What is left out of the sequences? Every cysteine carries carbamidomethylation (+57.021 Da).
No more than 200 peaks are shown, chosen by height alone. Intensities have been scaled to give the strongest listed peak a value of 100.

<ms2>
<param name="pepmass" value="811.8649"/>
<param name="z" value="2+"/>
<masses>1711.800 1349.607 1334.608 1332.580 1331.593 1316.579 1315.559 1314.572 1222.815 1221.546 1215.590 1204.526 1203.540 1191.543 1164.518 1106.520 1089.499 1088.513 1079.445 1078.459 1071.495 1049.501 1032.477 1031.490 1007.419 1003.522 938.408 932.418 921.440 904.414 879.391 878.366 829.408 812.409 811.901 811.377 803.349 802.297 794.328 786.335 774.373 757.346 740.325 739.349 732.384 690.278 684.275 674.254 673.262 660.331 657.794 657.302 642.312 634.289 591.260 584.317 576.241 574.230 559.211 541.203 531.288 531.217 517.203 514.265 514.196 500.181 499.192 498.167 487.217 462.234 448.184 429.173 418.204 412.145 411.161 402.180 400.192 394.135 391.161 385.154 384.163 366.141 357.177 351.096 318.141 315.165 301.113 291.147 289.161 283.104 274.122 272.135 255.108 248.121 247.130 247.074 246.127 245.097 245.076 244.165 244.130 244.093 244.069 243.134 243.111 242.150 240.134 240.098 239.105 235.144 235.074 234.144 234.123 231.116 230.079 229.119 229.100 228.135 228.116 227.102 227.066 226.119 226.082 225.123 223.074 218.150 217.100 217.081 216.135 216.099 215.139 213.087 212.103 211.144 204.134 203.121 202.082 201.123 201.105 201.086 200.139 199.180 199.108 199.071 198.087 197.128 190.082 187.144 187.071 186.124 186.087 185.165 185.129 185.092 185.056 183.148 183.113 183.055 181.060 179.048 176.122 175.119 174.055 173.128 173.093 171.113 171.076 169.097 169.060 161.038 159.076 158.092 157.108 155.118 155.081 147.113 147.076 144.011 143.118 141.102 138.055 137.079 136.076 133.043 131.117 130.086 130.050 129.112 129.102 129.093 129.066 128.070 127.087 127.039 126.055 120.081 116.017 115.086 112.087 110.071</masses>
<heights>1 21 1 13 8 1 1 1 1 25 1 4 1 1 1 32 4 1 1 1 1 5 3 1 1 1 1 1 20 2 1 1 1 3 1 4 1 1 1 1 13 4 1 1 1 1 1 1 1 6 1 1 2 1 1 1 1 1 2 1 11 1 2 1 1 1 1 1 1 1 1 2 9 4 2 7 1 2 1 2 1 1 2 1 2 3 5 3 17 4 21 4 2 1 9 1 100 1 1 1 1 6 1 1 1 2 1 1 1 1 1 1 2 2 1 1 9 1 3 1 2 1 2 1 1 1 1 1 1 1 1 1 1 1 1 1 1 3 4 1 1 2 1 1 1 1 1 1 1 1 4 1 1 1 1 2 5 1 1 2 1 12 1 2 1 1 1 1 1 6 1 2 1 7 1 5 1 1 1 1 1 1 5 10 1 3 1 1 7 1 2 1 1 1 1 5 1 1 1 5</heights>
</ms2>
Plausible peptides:
1) CIQDGQFNELENR, 99%
PTMs: only the fixed ones
Chemical formula: C66H103N21O25S
Precursor mass error: -0.1 ppm
Explained intensity: 68%
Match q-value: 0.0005
Peptide ends: one end was not made by the enzyme
Peak labels: {"112.087": "imm. R-NH3", "120.081": "imm. F", "129.112": "imm. R", "133.043": "a1", "157.108": "y1-H2O", "158.092": "y1-NH3", "175.119": "y1", "176.122": "y1 iso1", "186.087": "int. GQ", "215.139": "int. EL-CO", "216.099": "int. QD-CO", "217.100": "int. QD-CO iso1", "225.123": "int. EL-H2O", "242.150": "int. IQ", "243.134": "int. EL", "244.093": "int. QD", "246.127": "a2", "247.130": "a2 iso1", "272.135": "y2-NH3", "274.122": "b2", "289.161": "y2", "301.113": "int. QDG", "357.177": "int. IQD", "385.154": "b3-NH3", "391.161": "int. FNE", "400.192": "y3-H2O", "402.180": "b3", "418.204": "y3", "429.173": "int. QDGQ", "448.184": "int. DGQF", "499.192": "b4-H2O", "500.181": "b4-NH3", "514.265": "y4-NH3", "517.203": "b4", "531.288": "y4", "574.230": "b5", "660.331": "y5", "684.275": "b6-H2O", "757.346": "y6-NH3", "774.373": "y6", "803.349": "parent-NH3++", "904.414": "y7-NH3", "921.440": "y7", "1031.490": "y8-H2O", "1032.477": "y8-NH3", "1049.501": "y8", "1088.513": "y9-H2O", "1089.499": "y9-NH3", "1106.520": "y9", "1203.540": "y10-H2O", "1204.526": "y10-NH3", "1221.546": "y10", "1331.593": "y11-H2O", "1332.580": "y11-NH3", "1349.607": "y11"}

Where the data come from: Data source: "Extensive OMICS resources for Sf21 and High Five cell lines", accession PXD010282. The study covers Spodoptera frugiperda and Trichoplusia ni. Recorded for this sample: strain: Sf21; material: cells; extract: tryptic peptides, high pH reversed-phase prefractionated; method: MaxQuant Andromeda peak list, HCD FTMS. Digestion: trypsin. Fragments with a clear isotope pattern were recalculated as singly charged ions.